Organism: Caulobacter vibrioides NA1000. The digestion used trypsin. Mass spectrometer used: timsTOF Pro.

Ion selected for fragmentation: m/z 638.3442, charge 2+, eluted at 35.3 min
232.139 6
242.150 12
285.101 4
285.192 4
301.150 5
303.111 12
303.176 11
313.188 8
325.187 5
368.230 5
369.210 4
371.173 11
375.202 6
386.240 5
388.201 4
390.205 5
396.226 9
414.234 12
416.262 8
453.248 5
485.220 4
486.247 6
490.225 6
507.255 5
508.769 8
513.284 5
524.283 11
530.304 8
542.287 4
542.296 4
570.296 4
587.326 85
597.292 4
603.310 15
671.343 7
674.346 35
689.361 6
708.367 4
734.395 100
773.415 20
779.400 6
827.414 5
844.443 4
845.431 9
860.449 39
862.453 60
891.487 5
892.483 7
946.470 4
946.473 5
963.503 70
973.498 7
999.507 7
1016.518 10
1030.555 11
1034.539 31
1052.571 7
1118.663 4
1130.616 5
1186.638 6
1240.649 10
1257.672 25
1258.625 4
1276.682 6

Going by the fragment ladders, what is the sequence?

The precursor m/z of 638.3442 at charge 2+ translates to a neutral mass of 1274.674 Da.

y series | from C-terminus | start H2O + H+ (19.018):
y2 232.139: +213.121 = possibly G + R, or N + V (order not shown)
y3 303.176: +71.037 = A
y4 416.262: +113.086 = L/I
y5 530.304: +114.042 = N
y6 587.326: +57.022 = G
y7 734.395: +147.069 = F
y8 862.453: +128.058 = Q
y9 963.503: +101.050 = T
y10 1034.539: +71.036 = A
Beyond the last y ion, up to the whole peptide (MH+): 241.14 = possibly L/I + Q (order not shown)

b ladder, starting at 1.007 for a proton, read from the N-terminus:
b? 242.150: +241.143 = possibly L/I + Q (order not shown)
b? 313.188: +71.038 = A
b? 414.234: +101.046 = T
b? 542.296: +128.062 = Q
b? 689.361: +147.065 = F

Result: <241.143>ATQFGNLA<213.121>, incomplete where a mass is shown. Any L could be I.

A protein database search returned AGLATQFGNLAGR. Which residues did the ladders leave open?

The gap of 241.143 is AGL, calculated 241.143.
The gap of 213.121 is GR, calculated 213.123.
Calculated mass 1274.673 Da; observed 1274.674 Da.

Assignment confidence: 99%
What each peak is:
y2	232.139
y3	303.176
y4	416.262
y5	530.304
y6	587.326
y7	734.395
y8	862.453
y9	963.503
y10	1034.539
b3	242.150
b4	313.188
b5	414.234
b6	542.296
b7	689.361
y5-NH3	513.284
y6-NH3	570.296
y8-NH3	845.431
y9-NH3	946.473
y10-H2O	1016.518
y10-H2O 2+	508.769
y12-H2O	1186.638
b5-H2O	396.226
b6-H2O	524.283
a4	285.192
a5	386.240
int ATQ	301.150